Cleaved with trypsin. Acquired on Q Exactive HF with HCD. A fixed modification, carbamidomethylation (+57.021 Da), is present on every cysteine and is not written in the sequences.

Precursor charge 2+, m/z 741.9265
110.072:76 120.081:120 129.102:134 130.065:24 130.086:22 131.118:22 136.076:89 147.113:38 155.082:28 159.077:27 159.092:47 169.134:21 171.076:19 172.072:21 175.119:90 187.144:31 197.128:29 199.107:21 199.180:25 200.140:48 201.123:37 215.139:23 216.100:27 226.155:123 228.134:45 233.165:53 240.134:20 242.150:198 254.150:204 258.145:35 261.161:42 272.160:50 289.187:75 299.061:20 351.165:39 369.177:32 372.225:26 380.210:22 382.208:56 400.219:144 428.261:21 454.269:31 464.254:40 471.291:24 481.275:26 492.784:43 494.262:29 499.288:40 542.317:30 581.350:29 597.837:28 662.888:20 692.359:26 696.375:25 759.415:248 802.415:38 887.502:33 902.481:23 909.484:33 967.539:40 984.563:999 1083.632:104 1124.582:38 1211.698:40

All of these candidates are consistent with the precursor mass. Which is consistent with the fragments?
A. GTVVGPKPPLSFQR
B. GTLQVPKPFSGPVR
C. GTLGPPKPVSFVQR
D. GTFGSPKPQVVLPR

B

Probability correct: 99%
Marked peaks:
175.12 y1
428.26 y4
759.42 y7
380.21 y7 2+
887.50 y8
984.56 y9
492.78 y9 2+
1083.63 y10
542.32 y10 2+
1211.70 y11
662.89 y12 2+
159.08 b2
272.16 b3
400.22 b4
499.29 b5
967.54 y9-NH3
597.84 y11-NH3 2+
254.15 b3-H2O
382.21 b4-H2O
481.28 b5-H2O
372.23 a4
471.29 a5
155.08 internal-GP
169.13 internal-VP-CO
187.14 internal-TL-CO
197.13 internal-VP
200.14 internal-QV-CO
215.14 internal-TL
226.16 internal-PK
228.13 internal-QV
242.15 internal-LQ
120.08 immonium F